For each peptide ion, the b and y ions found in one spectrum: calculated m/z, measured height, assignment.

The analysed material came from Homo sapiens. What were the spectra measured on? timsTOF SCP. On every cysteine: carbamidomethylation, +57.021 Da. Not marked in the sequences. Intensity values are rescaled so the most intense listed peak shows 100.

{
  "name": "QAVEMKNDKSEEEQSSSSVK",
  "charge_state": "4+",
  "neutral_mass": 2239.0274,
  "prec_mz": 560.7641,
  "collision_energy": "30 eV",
  "peaks": [[333.213,47,"y3"],[420.245,45,"y4"],[428.214,38,"b4"],[507.277,53,"y5"],[594.309,34,"y6"],[720.328,31,"y13^2"],[722.368,100,"y7"],[851.411,14,"y8"],[971.439,22,"y17^2"],[980.453,41,"y9"],[1196.528,40,"y11"]]
}